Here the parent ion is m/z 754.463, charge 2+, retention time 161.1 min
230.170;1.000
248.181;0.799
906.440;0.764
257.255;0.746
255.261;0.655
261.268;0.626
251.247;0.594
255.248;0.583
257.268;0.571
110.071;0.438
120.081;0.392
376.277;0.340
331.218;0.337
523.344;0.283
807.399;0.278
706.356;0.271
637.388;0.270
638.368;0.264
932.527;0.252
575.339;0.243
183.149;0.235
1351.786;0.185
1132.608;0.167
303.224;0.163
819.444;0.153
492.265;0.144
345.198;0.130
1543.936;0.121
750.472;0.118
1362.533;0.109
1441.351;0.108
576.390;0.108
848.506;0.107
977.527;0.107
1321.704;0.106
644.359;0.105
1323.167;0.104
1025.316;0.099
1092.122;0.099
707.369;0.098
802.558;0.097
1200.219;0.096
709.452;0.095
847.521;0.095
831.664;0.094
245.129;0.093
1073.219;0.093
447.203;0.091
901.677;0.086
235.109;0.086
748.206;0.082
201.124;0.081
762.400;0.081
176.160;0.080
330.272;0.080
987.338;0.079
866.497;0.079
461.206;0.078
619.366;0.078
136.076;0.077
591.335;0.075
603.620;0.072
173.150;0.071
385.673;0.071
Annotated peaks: 376.277 y1+ +K[TMT6plex]; 576.390 y3+ +VT; 802.558 y5+ +LI; 345.198 b1+ +[TMT6plex]-D; 492.265 b2+ +F; 591.335 b3+ +V; 706.356 b4+ +D; 819.444 b5+ +L; 932.527 b6+ +I; 120.081 Imm-F; 230.170 intact tag
Sequence: [TMT6plex]-DFVDLIVTK[TMT6plex] (highly likely)
Modifications: a TMT 6/10/11-plex tag on the N-terminus and a TMT 6/10/11-plex tag on K9; Elemental formula: C65[13C]8H120N12[15N]2O19; Calculated monoisotopic mass: 1506.9063 Da; Explained intensity: 21%; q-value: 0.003; Species: Mytilus galloprovincialis; Precursor neutral mass: 1506.911 Da

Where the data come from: The biological source of the sample is Mytilus galloprovincialis. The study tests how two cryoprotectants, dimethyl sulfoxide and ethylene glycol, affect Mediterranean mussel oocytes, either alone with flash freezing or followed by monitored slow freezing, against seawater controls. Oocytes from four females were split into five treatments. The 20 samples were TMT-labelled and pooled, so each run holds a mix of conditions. The digest was prepared with trypsin. Measured on LTQ Orbitrap Elite.